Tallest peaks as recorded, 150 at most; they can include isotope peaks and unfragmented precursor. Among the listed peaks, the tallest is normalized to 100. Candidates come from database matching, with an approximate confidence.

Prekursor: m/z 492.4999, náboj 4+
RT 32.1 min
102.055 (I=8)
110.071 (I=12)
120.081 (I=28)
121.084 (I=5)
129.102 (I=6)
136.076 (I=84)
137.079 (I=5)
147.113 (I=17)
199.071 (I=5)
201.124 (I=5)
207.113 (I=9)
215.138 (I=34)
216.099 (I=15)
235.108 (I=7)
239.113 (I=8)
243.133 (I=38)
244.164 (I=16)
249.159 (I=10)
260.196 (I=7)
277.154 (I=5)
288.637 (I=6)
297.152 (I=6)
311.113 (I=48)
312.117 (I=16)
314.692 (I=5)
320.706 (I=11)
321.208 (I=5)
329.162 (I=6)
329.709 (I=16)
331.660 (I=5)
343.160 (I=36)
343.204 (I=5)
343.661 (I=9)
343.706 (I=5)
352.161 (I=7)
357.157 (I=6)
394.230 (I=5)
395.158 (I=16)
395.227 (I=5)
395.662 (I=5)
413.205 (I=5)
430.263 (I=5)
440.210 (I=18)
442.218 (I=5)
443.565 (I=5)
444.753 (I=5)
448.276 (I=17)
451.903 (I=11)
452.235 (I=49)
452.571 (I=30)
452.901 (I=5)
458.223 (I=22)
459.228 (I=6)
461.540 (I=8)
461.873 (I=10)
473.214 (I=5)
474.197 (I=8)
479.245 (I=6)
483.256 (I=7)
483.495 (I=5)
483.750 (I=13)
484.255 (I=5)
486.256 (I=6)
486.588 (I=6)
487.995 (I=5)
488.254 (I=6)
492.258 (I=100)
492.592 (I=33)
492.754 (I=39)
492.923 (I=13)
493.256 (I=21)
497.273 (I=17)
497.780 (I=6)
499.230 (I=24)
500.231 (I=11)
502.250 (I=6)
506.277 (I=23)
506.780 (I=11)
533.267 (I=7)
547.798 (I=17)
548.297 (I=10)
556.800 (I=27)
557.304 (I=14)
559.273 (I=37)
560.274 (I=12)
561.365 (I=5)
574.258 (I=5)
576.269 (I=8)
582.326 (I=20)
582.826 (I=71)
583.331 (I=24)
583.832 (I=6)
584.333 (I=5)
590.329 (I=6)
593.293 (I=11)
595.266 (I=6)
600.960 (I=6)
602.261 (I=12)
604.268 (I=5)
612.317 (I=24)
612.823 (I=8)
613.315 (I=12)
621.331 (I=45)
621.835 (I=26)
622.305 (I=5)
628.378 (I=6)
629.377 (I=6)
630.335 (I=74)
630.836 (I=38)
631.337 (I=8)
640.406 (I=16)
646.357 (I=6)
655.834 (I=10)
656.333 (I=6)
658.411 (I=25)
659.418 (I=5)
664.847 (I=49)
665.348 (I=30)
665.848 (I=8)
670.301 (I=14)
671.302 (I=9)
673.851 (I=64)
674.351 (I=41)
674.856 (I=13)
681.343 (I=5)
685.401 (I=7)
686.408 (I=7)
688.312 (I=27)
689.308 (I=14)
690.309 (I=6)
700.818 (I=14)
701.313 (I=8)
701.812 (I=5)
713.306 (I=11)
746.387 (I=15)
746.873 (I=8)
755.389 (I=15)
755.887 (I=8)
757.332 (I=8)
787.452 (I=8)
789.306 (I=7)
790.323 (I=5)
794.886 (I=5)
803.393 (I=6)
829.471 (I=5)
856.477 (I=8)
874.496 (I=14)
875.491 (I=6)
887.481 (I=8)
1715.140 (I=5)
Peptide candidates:
* LETNYSFTHSEPLSTIK, 99%
Modified residues: none
Observed mass: 1965.970 Da
Annotated peaks:
ion	m/z
imm Y	136.076
y11++	630.335
y12++	673.851
y12-H2O++	664.847
y11-H2O++	621.331
y12++ 13C	674.351
b2+	243.133
y11++ 13C	630.836
a2+	215.138
y12-H2O++ 13C	665.348
imm F	120.081
y10++	556.800
y11-H2O++ 13C	621.835
y6+	658.411
y9++	506.277
b4+	458.223
b4-H2O+	440.210
y4+	448.276
y9-H2O++	497.273
y10-H2O++	547.798
y1+	147.113
y6-H2O+	640.406
y6++	329.709
internal TN	216.099
y10++ 13C	557.304
y12++ 13C2	674.856
imm H	110.071
y9++ 13C	506.780
y6-H2O++	320.706
y10-H2O++ 13C	548.297
internal SF-CO	207.113
y13-NH3++	746.873
y11++ 13C2	631.337
y8-H2O+	856.477
y7+	787.452
y12-H2O++ 13C2	665.848
imm E	102.055
internal TH	239.113
y2+	260.196
internal SF	235.108
y1-H2O+	129.102
prec+++	656.333
b4+ 13C	459.228
y9-H2O++ 13C	497.780
y14-H2O++	803.393
internal SFTH	473.214
imm Y 13C	137.079
internal LS	201.124
y6+ 13C	659.418
y4-H2O+	430.263
y6-H2O++ 13C	321.208
y7++	394.230
y5+	561.365
imm F 13C	121.084
prec-H2O++++	487.995

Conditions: Recorded for this sample: run type: standard. The method of fragmentation was HCD. The peptides are synthetic standards.